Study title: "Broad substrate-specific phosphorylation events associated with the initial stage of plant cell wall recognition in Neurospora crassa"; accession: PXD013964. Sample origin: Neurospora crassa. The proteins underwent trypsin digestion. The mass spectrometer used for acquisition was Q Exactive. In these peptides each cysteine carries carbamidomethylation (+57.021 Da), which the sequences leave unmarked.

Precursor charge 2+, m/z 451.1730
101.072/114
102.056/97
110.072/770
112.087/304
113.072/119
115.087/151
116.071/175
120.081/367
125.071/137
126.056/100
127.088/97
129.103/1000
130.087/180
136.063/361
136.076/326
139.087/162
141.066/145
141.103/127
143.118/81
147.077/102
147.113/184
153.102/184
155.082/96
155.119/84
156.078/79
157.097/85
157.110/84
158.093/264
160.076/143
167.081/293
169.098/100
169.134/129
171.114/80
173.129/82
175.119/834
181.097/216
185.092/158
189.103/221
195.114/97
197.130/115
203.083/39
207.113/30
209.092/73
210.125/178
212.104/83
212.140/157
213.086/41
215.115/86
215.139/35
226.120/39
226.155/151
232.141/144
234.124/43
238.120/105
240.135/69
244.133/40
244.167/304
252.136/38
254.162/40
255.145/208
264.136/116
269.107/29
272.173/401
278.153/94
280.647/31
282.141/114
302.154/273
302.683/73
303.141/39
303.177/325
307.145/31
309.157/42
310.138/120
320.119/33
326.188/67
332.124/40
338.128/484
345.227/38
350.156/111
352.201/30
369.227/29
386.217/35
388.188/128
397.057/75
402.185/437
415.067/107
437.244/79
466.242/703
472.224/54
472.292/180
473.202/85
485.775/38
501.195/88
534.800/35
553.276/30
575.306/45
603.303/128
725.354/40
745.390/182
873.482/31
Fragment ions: y1 +R (175.119); y2 +G (232.141); y3 +A (303.177); y4 +Y (466.242); y5 +H (603.303); y5^2 (302.154); y1-H2O (157.110); y1-NH3 (158.093); y2-NH3 (215.115); b3-H3PO4 (338.128); b4-H3PO4 (501.195); p-H3PO4^2 (402.185); imm. H (110.072); imm. R-NH3 (112.087); imm. Y (136.076)
Top hit: S[Phospho]MHYAGR - 99%
Modifications: phosphorylation on S1 | Theoretical neutral mass: 900.3313 Da | Mass error: +0.1 ppm | Intensity explained: 34% | Backbone bonds with an ion: 5 of 6 | Organism: Neurospora crassa | Residues whose order the peaks leave open: S1-M2